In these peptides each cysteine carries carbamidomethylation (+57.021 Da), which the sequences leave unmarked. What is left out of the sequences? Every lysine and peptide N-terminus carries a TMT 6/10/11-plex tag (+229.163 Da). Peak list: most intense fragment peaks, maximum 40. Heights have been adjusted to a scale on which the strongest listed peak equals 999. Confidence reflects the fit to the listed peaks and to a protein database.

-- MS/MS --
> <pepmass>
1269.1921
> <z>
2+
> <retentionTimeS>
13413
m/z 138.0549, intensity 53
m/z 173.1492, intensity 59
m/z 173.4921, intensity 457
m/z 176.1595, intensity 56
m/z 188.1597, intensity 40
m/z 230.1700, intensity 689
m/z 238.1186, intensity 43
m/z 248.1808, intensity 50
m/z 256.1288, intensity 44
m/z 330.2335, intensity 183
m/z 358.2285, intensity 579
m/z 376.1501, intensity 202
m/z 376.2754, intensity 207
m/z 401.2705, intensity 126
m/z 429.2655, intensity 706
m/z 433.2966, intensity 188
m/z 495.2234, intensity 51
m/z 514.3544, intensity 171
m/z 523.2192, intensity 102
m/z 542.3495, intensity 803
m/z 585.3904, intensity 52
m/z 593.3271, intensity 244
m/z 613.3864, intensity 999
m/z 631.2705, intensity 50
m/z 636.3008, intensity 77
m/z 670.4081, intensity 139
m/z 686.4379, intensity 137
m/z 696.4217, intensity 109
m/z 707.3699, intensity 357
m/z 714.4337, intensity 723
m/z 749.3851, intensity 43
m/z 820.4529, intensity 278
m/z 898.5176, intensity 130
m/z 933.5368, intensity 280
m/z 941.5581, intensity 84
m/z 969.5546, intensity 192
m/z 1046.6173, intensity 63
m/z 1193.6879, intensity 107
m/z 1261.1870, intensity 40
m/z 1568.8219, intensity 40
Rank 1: QALATPSAPYDFILLNCGK, 0.99
Molecular formula: C110[13C]8H187N25[15N]2O32S
Theoretical neutral mass: 2536.3765 Da
Precursor error: -2.7 ppm
Share of listed intensity explained: 89%
Stretches of unproven order: P6-S7, P9-D11
Annotation: b4+ = 613.39, b3+ = 542.35, b5+ = 714.43, b2+ = 429.27, whole tag = 230.17, b1+ = 358.23, y4+ = 707.37, y6+ = 933.54, y5+ = 820.45, y3+ = 593.33, y1+ = 376.28, internal PYD = 376.15, b8+ = 969.55, y2+ = 433.30, a1+ = 330.23, a3+ = 514.35, a5+ = 686.44, b7+ = 898.52, a2+ = 401.27, b5-H2O+ = 696.42, y8+ = 1193.69, internal PYDF = 523.22, a8+ = 941.56, internal PYDFI = 636.30, y7+ = 1046.62, a4+ = 585.39, internal PSAPYD = 631.27, internal PSA = 256.13, internal PYDFIL = 749.39, internal PSA-H2O = 238.12, y11+ = 1568.82

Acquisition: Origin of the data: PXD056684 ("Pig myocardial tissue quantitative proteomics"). The sample is from Sus scrofa domesticus. Sample conditions: strain: Large White; material: myocardial tissue. The digesting enzyme was trypsin. The peptide ions were fragmented by HCD; the mass spectrometer was Orbitrap Fusion.